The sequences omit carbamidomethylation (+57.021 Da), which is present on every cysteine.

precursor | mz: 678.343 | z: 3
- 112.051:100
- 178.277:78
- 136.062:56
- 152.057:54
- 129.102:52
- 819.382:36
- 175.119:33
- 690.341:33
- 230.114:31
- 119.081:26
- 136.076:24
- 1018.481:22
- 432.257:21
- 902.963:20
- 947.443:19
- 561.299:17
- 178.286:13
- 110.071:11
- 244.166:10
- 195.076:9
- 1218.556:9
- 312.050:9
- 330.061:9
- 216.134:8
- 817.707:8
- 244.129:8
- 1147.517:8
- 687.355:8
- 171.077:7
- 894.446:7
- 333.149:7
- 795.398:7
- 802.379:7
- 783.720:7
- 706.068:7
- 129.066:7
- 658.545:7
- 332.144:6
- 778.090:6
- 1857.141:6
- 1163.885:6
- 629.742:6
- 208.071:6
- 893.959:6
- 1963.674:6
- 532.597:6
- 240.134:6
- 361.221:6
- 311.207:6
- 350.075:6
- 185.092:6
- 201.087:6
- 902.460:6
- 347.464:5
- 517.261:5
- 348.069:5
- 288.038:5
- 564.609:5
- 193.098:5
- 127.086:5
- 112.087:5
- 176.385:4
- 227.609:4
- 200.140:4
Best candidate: TQSKLEKAEAQEEEASVR, 0.99
Bond coverage: 11 of 17; Source protein: WD repeat-containing protein 46 (Wdr46, Q9Z0H1); Species: Mus musculus; Neutral mass: 2032.007 Da
Annotated peaks: 175.119 y1 | 361.221 y3 | 432.257 y4 | 561.299 y5 | 690.341 y6 | 819.382 y7 | 947.443 y8 | 1018.481 y9 | 1147.517 y10 | 1218.556 y11 | 902.460 y16++ | 230.114 b2 | 893.959 y16-NH3++ | 112.087 imm(R-NH3)

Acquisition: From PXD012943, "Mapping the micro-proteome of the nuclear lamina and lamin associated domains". Sample origin: Mus musculus. The digestion used trypsin. Spectra were acquired by HCD fragmentation; the instrument was LTQ Orbitrap.